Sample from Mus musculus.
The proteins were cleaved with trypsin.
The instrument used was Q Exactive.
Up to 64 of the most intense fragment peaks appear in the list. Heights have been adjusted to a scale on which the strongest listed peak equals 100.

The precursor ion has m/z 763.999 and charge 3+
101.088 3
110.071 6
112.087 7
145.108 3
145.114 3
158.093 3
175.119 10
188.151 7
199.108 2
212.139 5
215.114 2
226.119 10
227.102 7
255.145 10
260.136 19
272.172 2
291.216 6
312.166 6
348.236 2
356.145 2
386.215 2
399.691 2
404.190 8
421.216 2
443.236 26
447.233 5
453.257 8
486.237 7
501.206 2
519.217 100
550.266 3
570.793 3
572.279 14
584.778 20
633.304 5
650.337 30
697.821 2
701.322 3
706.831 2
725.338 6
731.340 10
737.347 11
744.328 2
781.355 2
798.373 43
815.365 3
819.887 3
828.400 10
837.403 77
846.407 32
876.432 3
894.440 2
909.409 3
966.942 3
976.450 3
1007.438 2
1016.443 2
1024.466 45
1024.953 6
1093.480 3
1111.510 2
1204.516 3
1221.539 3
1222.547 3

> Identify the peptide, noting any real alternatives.
(+144.10)-DSGDPQARQS(+79.97)PEPEEGGGPR - 0.99

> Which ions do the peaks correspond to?
112.087 is imm(R-NH3); 145.108 is intact tag; 158.093 is y1-NH3; 175.119 is y1; 199.108 is int. PE-CO; 226.119 is int. PQ; 227.102 is int. PE; 255.145 is y2-NH3; 260.136 is b1; 272.172 is y2; 312.166 is y3-NH3; 356.145 is int. EPE; 386.215 is y4; 399.691 is y8^2; 404.190 is b3; 443.236 is y5; 453.257 is int. PQAR; 486.237 is b8^2; 501.206 is b4-H2O; 519.217 is b4; 550.266 is b9^2; 572.279 is y6; 584.778 is b10-H3PO4^2; 633.304 is b11-H3PO4^2; 697.821 is b12-H3PO4^2; 701.322 is y7; 731.340 is parent-H3PO4^3; 744.328 is b6; 781.355 is y8-NH3; 798.373 is y8; 815.365 is b7; 837.403 is y16-H3PO4^2; 909.409 is y9-H2O; 966.942 is y19-H3PO4^2; 1007.438 is y10-NH3; 1024.466 is y10; 1093.480 is y11-H3PO4; 1221.539 is y12-H3PO4; 1222.547 is y12-H3PO4 M+1

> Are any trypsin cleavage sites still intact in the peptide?
The enzyme failed to cut after R8, giving a count of 1.

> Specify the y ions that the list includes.
y1, y2, y4, y5, y6, y7, y8 and y10.